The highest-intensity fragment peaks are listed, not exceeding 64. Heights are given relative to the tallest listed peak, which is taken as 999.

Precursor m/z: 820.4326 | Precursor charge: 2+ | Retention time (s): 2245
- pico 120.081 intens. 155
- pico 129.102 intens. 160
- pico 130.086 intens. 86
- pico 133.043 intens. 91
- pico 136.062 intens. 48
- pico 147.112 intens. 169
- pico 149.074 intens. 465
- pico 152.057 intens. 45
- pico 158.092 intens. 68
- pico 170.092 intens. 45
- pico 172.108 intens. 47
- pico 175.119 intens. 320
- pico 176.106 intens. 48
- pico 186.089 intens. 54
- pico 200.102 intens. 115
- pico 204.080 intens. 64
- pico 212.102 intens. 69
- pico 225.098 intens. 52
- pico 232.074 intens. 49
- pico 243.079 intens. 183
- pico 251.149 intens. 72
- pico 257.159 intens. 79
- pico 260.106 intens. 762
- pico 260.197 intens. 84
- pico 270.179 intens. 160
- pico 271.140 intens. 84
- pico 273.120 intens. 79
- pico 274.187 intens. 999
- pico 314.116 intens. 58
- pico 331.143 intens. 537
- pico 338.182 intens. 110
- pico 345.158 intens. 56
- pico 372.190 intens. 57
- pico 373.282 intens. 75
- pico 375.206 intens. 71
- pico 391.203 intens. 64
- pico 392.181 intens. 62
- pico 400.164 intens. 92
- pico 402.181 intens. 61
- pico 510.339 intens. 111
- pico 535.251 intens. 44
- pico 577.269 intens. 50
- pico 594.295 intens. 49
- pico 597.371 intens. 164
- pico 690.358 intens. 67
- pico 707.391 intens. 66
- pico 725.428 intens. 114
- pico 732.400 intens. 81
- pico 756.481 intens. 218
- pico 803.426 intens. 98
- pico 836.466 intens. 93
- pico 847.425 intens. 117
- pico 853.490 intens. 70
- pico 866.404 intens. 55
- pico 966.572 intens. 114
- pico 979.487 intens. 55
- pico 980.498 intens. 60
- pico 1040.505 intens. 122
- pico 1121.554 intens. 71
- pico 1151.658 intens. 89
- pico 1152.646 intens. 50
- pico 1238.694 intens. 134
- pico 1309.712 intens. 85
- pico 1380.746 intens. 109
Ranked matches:
1. MQAASGQLQQSHLLK (high)
Precursor error: -0.3 ppm | Matched intensity: 43% | Bond coverage: 12 of 14 | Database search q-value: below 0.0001 | From protein: Large ribosomal subunit protein uL29 (rpmC, B4F1J2) | Protein positions: 30-44 | Precursor neutral mass: 1638.851 Da
Peak labels:
- y1 +K, 147.112
- y2 +L, 260.197
- y3 +L, 373.282
- y4 +H, 510.339
- y5 +S, 597.371
- y6 +Q, 725.428
- y7 +Q, 853.490
- y8 +L, 966.572
- y10 +GQ, 1151.658
- y11 +S, 1238.694
- y12 +A, 1309.712
- y13 +A, 1380.746
- b2 +MQ, 260.106
- b3 +A, 331.143
- b4 +A, 402.181
- y1-H2O, 129.102
- y1-NH3, 130.086
- y7-NH3, 836.466
- b2-NH3, 243.079
- b3-NH3, 314.116
- internal-QAA, 271.140
- internal-SGQ, 273.120
- internal-SHL, 338.182

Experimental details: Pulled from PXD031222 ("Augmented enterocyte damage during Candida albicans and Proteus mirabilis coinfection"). The study's record names Candida albicans and Proteus mirabilis HI4320. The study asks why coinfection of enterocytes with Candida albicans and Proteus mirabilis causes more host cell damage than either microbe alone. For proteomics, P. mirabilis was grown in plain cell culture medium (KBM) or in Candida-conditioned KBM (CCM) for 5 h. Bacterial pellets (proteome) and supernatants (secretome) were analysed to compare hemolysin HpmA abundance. The sample: strain: HI4320; medium: KBM cell culture medium; treatment: none (unconditioned medium); time: 5 h. For digestion, trypsin was used. Spectrometer: Q Exactive HF.